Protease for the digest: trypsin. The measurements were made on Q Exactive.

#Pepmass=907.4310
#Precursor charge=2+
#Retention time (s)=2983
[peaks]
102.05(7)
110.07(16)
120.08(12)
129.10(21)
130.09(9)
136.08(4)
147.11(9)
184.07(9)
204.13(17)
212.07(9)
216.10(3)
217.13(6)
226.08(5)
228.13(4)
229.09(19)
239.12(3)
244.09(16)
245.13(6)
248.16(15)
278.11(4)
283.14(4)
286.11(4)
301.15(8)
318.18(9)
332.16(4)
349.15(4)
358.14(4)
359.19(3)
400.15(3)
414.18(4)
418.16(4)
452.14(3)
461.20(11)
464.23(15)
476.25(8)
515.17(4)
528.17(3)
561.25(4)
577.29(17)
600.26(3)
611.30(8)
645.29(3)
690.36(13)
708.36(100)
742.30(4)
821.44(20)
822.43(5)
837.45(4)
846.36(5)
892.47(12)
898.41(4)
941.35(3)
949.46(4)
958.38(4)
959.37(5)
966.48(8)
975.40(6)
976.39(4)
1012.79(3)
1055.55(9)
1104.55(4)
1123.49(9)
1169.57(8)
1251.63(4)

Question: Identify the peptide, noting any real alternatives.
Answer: SSNENLNYALPFSETK
Est. probability: 0.90
Other possibilities: none

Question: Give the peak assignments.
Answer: 102.05 -> immonium E; 120.08 -> immonium F; 129.10 -> y1-H2O+; 130.09 -> y1-NH3+; 136.08 -> immonium Y; 147.11 -> y1+; 216.10 -> int(NE-CO); 217.13 -> int(PF-CO); 226.08 -> int(NE-H2O); 228.13 -> int(NL); 244.09 -> int(NE); 245.13 -> int(PF); 248.16 -> y2+; 278.11 -> int(NY); 332.16 -> int(PFS); 349.15 -> int(NYA); 358.14 -> int(NEN); 359.19 -> y3-H2O+; 400.15 -> b4-H2O+; 418.16 -> b4+; 461.20 -> int(PFSE); 464.23 -> y4+; 515.17 -> b5-NH3+; 611.30 -> y5+; 645.29 -> b6+; 708.36 -> y6+; 742.30 -> b7-NH3+; 821.44 -> y7+; 892.47 -> y8+; 976.39 -> b9-NH3+; 1055.55 -> y9+; 1169.57 -> y10+
Likely interfering peptide: NNGEFFHEFITGTNGK, 2+, precursor 906.42. Ions: 204.13 -> y2+; 229.09 -> b2+; 286.11 -> b3+; 318.18 -> y3+; 476.25 -> y5+; 577.29 -> y6+; 837.45 -> y8+; 975.40 -> b8+